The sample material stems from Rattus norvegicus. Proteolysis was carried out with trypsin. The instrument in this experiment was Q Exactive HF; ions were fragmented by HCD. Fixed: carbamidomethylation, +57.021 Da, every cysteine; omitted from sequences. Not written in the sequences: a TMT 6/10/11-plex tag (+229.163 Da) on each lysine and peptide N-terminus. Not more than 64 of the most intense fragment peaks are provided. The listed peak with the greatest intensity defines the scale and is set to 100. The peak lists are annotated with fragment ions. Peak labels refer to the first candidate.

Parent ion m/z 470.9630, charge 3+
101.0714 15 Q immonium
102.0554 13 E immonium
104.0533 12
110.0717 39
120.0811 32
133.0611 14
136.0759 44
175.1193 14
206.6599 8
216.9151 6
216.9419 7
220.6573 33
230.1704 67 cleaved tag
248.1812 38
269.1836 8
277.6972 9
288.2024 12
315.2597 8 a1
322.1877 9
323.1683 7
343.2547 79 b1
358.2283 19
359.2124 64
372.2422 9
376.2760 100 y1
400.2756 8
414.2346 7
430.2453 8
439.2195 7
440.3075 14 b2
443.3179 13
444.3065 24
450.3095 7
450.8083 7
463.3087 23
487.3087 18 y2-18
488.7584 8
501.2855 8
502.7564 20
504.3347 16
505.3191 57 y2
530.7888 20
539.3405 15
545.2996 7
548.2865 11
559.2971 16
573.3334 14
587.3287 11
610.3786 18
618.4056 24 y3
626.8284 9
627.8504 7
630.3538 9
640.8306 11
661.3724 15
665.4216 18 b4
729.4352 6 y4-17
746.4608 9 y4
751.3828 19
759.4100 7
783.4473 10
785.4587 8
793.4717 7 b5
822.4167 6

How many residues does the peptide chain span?
8 residues long.

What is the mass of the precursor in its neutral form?
The m/z less the proton mass (1.00728), all multiplied by 3, is 1409.867 Da.

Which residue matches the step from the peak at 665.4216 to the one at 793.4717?
The gap is 128.0501, which matches glutamine (Q), residue mass 128.0586.

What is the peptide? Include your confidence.
LPPQQIEK
Probability correct: 99%

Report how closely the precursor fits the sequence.
Error in ppm: +1.7 (calculated m/z 470.9622).

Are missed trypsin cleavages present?
Zero.